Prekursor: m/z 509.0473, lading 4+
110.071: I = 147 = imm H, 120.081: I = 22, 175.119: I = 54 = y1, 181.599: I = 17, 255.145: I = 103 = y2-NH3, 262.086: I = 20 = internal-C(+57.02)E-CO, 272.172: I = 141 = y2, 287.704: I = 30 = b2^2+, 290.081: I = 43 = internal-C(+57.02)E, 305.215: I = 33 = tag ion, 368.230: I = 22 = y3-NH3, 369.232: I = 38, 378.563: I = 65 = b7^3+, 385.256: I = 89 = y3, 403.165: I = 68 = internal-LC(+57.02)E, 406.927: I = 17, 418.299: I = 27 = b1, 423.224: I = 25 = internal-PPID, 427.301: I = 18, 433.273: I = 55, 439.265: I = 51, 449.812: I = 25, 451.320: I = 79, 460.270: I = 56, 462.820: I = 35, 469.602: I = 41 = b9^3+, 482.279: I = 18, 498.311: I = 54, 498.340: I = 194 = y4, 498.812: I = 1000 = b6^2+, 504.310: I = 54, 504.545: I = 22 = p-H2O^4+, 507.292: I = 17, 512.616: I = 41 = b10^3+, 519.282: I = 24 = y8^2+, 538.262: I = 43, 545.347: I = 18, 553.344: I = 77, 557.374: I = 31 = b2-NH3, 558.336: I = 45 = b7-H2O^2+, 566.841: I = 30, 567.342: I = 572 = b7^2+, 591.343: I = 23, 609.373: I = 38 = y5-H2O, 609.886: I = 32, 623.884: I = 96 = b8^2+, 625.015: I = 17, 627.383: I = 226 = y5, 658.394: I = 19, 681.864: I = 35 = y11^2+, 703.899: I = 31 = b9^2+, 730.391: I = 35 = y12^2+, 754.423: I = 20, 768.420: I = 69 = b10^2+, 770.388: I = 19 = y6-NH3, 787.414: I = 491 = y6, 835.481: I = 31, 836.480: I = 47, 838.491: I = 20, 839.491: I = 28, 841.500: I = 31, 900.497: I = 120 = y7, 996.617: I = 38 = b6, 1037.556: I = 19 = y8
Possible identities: {"(+304.21)-LRPPIDHLC(+57.02)ELLPR": "99%"}
Mods: a TMTpro tag on the N-terminus and carbamidomethylation on C9 | Error: +1.2 ppm | Share of listed intensity explained: 80% | Organism: Mus musculus | Specificity: one end was not made by the enzyme | Residues whose order the peaks leave open: P4-D6

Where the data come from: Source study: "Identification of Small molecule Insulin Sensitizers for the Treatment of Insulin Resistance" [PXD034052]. Organism of origin: Mus musculus. The sample: multiplex: pooled TMTpro-16plex channels of mixed experimental conditions. enzyme=trypsin. The measurements used Orbitrap Eclipse as the mass spectrometer and HCD for fragmentation.